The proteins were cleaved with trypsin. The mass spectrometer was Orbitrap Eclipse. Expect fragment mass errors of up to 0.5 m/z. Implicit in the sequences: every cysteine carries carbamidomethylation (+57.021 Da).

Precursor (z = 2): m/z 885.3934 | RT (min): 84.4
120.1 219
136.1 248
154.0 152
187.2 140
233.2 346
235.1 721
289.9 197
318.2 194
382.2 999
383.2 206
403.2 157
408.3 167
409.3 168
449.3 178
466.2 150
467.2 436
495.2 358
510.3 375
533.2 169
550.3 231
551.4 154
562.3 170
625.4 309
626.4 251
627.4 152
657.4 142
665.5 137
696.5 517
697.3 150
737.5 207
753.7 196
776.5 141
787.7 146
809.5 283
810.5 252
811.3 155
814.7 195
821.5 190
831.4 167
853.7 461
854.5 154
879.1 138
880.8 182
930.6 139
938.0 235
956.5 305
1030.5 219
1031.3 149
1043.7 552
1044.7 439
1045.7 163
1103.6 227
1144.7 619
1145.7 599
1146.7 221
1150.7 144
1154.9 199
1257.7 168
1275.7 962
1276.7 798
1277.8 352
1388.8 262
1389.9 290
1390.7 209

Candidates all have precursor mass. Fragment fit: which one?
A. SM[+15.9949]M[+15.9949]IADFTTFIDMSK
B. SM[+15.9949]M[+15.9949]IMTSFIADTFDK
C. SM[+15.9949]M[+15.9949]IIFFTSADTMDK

B - SM[+15.9949]M[+15.9949]IMTSFIADTFDK.

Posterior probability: 99%
Fragment annotation: immonium F at 120.1; b2 at 235.1; b3 at 382.2; b3 isotope at 383.2; y3 at 409.3; b4 at 495.2; y4 at 510.3; y5 at 625.4; b5 at 626.4; y6 at 696.5; y6 isotope at 697.3; y7 at 809.5; y8 at 956.5; y9 at 1043.7; y9 isotope at 1044.7; y10 at 1144.7; y11-H2O at 1257.7; y11 at 1275.7; y11 isotope at 1276.7; y12 at 1388.8